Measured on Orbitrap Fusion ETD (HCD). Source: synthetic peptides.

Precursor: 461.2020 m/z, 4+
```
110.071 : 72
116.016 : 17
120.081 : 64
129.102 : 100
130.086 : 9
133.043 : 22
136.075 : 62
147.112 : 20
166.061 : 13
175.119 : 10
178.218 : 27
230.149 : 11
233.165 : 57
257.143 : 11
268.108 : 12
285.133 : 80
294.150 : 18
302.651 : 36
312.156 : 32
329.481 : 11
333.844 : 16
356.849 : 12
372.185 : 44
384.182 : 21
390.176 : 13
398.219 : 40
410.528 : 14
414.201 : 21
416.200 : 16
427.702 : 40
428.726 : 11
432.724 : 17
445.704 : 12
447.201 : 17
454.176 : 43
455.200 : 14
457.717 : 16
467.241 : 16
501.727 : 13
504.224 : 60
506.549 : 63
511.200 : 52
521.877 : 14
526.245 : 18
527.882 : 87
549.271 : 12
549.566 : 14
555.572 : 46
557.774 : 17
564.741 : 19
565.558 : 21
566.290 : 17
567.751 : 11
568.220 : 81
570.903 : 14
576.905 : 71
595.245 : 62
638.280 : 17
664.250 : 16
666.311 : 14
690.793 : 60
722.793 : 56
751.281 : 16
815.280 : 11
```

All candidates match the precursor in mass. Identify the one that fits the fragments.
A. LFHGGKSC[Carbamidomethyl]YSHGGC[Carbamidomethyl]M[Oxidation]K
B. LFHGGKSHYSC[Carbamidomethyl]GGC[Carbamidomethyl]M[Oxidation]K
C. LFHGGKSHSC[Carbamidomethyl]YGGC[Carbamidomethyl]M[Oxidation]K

Answer: B
Counting the matched b and y ions gives 10 for A, 14 for B and 11 for C.

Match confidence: confident, 99%
Peak labels:
* 110.071 = immonium H
* 120.081 = immonium F
* 129.102 = y1-H2O
* 130.086 = y1-NH3
* 133.043 = immonium C(cam)
* 136.075 = immonium Y
* 147.112 = y1
* 230.149 = y2-CH4SO
* 233.165 = a2
* 257.143 = internal-FH-CO
* 285.133 = internal-FH
* 294.150 = y2
* 372.185 = b10^3+
* 390.176 = y3-CH4SO
* 398.219 = b3
* 432.724 = b8^2+
* 447.201 = y4-CH4SO
* 454.176 = y3
* 504.224 = y5-CH4SO
* 511.200 = y4
* 527.882 = y14^3+
* 549.271 = b10-NH3^2+
* 557.774 = b10^2+
* 568.220 = y5
* 576.905 = y15^3+
* 664.250 = y6-CH4SO
* 666.311 = b12^2+
* 690.793 = y13-CH4SO^2+
* 722.793 = y13^2+
* 751.281 = y7-CH4SO
* 815.280 = y7